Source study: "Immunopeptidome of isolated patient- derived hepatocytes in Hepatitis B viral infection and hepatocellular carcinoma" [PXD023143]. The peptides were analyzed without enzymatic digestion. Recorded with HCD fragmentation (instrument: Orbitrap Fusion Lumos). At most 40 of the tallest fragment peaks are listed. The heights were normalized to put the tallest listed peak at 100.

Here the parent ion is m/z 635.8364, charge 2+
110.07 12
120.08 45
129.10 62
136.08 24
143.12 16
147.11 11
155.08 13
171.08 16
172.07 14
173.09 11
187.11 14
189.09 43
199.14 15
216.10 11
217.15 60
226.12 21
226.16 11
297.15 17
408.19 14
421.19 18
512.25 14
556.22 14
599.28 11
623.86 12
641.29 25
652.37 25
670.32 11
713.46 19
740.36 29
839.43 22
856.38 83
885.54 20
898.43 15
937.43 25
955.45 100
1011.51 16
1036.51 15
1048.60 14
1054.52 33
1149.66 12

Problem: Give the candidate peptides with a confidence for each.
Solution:
1) SGAPQASAADVVVV: confident

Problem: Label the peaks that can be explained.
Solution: 217.15: y2, 216.10: b3, 512.25: b6, 599.28: b7, 670.32: b8, 856.38: b10, 955.45: b11, 1054.52: b12, 199.14: y2-H2O, 937.43: b11-H2O, 1036.51: b12-H2O, 226.12: internal-GAP, 297.15: internal-APQ

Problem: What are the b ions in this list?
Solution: b3, b6, b7, b8, b10, b11 and b12.

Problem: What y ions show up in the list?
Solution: y2.

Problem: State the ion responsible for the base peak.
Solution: m/z 955.45, ion b11, the first 11 residues (SGAPQASAADV), charge 1+.